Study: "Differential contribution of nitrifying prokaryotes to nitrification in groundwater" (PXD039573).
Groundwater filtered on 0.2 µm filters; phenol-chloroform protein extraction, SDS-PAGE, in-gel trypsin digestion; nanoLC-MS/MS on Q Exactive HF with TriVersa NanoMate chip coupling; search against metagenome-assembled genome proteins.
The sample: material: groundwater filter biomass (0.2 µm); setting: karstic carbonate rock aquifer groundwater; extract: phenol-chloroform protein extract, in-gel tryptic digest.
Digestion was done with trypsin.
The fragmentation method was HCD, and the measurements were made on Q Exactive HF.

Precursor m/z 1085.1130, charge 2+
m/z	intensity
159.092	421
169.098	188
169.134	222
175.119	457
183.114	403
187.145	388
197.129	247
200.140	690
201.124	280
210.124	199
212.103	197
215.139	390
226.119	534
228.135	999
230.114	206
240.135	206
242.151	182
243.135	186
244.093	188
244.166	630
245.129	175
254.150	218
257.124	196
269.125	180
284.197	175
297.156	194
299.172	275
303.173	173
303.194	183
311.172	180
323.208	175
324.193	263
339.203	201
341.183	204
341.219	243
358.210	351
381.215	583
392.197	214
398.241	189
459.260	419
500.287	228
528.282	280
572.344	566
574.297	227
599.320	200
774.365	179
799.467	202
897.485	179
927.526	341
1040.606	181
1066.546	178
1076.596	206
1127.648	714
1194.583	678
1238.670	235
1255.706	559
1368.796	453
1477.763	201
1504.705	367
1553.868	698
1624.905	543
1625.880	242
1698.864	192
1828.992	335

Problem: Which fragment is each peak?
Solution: y2 +PK (244.166); y3 +N (358.210); y4 +T (459.260); y5 +L (572.344); y7 +NI (799.467); y8 +Q (927.526); y9 +L (1040.606); y10 +S (1127.648); y11 +Q (1255.706); y12 +L (1368.796); y14 +GQ (1553.868); y15 +A (1624.905); y17 +GF (1828.992); b2 +QV (228.135); b3 +I (341.219); b4 +G (398.241); y3-NH3 (341.183); y11-NH3 (1238.670); b2-H2O (210.124); b3-H2O (323.208); b3-NH3 (324.193); b4-NH3 (381.215); b5-NH3 (528.282); b6-NH3 (599.320); b9-NH3 (897.485); a2 (200.140); p-NH3^2 (1076.596); int(SL-H2O) (183.114); int(LT-CO) (187.145); int(LT-H2O) (197.129); int(SL) (201.124); int(NP) (212.103); int(LT) (215.139); int(QL) (242.151); int(AGQ) (257.124); int(GQL) (299.172)

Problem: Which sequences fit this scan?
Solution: QVIGFAGQLQSLQNILTNPK (high)